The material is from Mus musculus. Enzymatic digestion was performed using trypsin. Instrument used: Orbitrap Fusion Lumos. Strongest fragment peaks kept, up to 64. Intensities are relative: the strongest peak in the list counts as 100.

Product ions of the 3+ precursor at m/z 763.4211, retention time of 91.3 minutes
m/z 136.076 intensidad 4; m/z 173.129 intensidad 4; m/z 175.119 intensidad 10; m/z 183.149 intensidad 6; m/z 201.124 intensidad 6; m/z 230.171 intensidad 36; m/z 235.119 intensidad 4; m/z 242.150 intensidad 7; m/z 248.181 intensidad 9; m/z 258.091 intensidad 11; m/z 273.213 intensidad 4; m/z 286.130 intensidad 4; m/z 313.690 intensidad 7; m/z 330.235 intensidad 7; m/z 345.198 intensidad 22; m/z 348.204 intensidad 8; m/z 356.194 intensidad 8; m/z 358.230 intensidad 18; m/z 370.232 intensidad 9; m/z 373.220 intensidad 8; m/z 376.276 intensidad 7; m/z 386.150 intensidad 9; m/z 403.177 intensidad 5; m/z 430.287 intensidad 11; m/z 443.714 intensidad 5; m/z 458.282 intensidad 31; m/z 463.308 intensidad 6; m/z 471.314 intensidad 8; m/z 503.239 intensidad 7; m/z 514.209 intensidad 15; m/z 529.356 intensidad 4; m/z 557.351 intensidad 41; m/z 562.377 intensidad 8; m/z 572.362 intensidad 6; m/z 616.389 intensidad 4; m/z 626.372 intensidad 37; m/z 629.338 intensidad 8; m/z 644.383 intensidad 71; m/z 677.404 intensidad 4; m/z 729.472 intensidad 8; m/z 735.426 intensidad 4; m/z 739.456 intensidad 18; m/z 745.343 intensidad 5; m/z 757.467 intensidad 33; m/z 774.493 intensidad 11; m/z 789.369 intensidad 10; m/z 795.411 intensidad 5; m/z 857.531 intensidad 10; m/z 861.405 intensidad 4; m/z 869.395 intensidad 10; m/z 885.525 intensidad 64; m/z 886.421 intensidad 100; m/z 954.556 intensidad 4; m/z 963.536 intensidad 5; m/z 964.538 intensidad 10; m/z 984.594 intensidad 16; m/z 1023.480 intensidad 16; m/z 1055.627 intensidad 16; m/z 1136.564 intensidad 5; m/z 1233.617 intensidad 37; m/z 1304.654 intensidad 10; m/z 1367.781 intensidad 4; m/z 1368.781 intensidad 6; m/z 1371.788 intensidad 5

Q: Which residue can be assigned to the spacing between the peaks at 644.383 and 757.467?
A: Gap: 113.084 | Match: leucine or isoleucine (L/I) | Residue mass: 113.084

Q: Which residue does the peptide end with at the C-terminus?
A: Arginine (R)

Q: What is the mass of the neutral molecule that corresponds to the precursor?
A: Using (m/z − 1.00728) × 3, the mass is 2287.241 Da.

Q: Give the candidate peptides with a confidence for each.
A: [TMT6plex]-DIVSLQVAPLHPC[Carbamidomethyl]QQPTR
Confidence in the match: 0.99

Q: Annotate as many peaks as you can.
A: 173.13 int(SL-CO), 175.12 y1, 201.12 int(SL), 230.17 cleaved tag, 235.12 int(HP), 242.15 int(LQ), 258.09 int(PC[Carbamidomethyl]), 345.20 b1, 348.20 int(PLH), 356.19 y3-NH3, 373.22 y3, 386.15 int(PC[Carbamidomethyl]Q), 430.29 a2, 443.71 y7++, 458.28 b2, 503.24 y8-H2O++, 514.21 int(PC[Carbamidomethyl]QQ), 529.36 a3, 557.35 b3, 616.39 a4, 626.37 b4-H2O, 629.34 y5, 644.38 b4, 729.47 a5, 739.46 b5-H2O, 757.47 b5, 789.37 y6, 857.53 a6, 869.40 y7-NH3, 885.53 b6, 886.42 y7, 984.59 b7, 1023.48 y8, 1055.63 b8, 1136.56 y9, 1233.62 y10, 1304.65 y11

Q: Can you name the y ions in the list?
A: y1, y3, y5, y6, y7, y8, y9, y10 and y11.

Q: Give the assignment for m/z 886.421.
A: The m/z 886.421 peak is y7, meaning the last 7 residues (PCQQPTR), charge 1+.